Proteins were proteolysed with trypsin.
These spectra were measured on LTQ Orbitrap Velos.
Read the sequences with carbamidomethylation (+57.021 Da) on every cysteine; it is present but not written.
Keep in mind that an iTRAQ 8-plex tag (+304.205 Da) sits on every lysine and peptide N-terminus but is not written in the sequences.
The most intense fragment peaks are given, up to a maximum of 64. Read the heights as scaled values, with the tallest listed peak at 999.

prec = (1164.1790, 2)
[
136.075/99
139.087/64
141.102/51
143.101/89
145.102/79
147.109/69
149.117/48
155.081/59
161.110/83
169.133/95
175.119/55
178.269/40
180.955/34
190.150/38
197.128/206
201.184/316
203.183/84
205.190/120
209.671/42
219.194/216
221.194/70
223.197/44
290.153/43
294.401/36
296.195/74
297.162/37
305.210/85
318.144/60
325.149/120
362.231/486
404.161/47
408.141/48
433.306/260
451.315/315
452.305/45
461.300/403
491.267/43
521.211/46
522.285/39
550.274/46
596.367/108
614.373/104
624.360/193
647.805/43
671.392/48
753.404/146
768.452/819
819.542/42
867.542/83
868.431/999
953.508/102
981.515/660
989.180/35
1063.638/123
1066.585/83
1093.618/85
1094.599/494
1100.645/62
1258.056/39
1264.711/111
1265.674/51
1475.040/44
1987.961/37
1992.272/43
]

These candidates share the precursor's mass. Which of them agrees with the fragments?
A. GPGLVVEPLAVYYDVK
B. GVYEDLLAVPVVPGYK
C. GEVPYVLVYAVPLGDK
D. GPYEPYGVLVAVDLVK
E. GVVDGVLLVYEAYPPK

B
Matched b and y ions: 2 for A, 13 for B, 3 for C, 2 for D and 3 for E.

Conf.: confident, 99%
Marked peaks:
imm. Y 136.08
int(PG) 155.08
int(VP-CO) 169.13
int(VP) 197.13
int(VPV) 296.20
cleaved tag 305.21
int(PGY) 318.14
b1 362.23
int(YED) 408.14
a2 433.31
y1 451.32
b2 461.30
a3 596.37
y2 614.37
b3 624.36
y3 671.39
b4 753.40
y4 768.45
b5 868.43
b6 981.52
y7 1063.64
b7 1094.60
b9 1264.71